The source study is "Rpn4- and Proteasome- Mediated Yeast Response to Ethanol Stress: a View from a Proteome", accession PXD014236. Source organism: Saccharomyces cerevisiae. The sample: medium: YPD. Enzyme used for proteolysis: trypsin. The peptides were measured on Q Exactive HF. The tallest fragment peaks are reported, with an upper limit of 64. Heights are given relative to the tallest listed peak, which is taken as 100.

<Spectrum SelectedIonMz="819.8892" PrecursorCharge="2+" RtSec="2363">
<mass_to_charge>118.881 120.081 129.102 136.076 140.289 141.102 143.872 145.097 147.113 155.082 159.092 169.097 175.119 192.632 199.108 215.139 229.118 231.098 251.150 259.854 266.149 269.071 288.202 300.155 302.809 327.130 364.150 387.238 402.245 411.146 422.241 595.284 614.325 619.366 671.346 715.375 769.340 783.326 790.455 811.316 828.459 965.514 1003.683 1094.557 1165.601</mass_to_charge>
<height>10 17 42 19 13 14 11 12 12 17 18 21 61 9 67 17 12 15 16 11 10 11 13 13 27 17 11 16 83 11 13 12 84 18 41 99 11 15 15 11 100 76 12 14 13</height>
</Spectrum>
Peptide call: ATEGDAEHITPDNLR (confidence 99%)
PTMs: none; Chemical formula: C67H107N21O27; Precursor error: -0.4 ppm; Matched intensity: 63%; Bond coverage: 9 of 14; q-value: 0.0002; Measured neutral mass: 1637.764 Da; Stretches of unproven order: A1-D5, P11-D12
Fragment annotation: 145.097 a2; 155.082 b2-H2O; 175.119 y1; 199.108 internal TP; 215.139 internal IT; 231.098 internal TE; 251.150 internal HI; 288.202 y2; 327.130 internal PDN; 402.245 y3; 614.325 y5; 715.375 y6; 783.326 a8; 811.316 b8; 828.459 y7; 965.514 y8; 1094.557 y9; 1165.601 y10